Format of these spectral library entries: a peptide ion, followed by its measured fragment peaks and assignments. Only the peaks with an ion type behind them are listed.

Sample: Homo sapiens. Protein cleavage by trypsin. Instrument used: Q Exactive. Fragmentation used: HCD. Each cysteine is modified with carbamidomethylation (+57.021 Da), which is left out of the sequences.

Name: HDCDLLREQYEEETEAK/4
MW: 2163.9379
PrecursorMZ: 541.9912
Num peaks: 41
102.055 42 immonium E
110.071 39 immonium H
129.102 10 y1-18
130.086 5 y1-17
136.075 87 immonium Y
147.113 13 y1
200.139 3 y2-18
213.087 7 int ET-18
218.150 31 y2
231.097 8 int ET
241.081 10 int EE-18
253.093 23 b2
259.092 6 int EE
293.113 4 int YE
302.134 3 int TEA
329.182 10 y3-18
342.129 8 int EET-18
347.192 7 y3
360.139 3 int EET
413.123 4 b3
448.240 28 y4
455.713 7 b7^2+
520.235 17 b8^2+
528.150 39 b4
559.272 11 y5-18
575.257 4 b9-18^2+
577.281 23 y5
584.263 100 b9^2+
641.233 13 b5
657.282 6 b10-17^2+
665.794 29 b10^2+
688.313 15 y6-18
706.323 51 y6
721.805 3 b11-17^2+
730.315 17 b11^2+
762.859 5 y12^2+
794.836 4 b12^2+
817.354 12 y7-18
835.367 12 y7
1039.459 3 b8
1167.520 5 b9
Match confidence: 99%